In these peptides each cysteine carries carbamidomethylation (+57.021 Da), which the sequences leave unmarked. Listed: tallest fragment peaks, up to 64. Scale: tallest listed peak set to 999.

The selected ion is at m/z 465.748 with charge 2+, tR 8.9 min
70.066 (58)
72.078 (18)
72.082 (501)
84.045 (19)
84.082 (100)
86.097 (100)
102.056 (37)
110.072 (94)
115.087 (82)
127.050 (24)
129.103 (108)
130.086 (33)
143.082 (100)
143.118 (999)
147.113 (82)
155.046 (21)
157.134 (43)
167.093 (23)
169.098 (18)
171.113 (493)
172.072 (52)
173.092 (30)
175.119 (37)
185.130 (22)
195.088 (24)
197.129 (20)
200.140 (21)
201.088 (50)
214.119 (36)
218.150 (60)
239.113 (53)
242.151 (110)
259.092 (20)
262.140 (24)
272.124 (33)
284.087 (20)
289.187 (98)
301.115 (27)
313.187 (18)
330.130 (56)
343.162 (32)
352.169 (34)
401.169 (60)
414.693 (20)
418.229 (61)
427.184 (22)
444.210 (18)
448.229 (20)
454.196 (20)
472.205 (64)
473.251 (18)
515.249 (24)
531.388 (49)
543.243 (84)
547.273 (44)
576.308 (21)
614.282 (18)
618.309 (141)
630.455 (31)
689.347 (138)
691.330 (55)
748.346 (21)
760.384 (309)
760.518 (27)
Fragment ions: 72.082 Imm-V, 84.045 Imm-E-H2O, 84.082 Imm-K-NH3, 102.056 Imm-E, 115.087 AA-CO internal, 129.103 y1-H2O, 130.086 y1-NH3, 143.082 AA internal, 143.118 a2, 147.113 y1, 171.113 b2, 173.092 AE-CO internal, 200.140 y2-H2O, 201.088 AE internal, 214.119 AAA internal, 218.150 y2, 242.151 b3, 259.092 EE internal, 272.124 AAE internal, 289.187 y3, 313.187 b4, 330.130 AEE internal, 343.162 AAAE internal, 401.169 AAEE internal, 418.229 y4, 547.273 y5, 618.309 y6, 689.347 y7, 760.384 y8
Possible peptides: {"AVAAAEEAAK": 0.99}
Elemental formula: C39H67N11O15 | Explained intensity: 76% | Bonds covered: 8 of 9 | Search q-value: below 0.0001 | Observed mass: 929.481 Da

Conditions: The protease here was trypsin. The peptide ions were fragmented by HCD.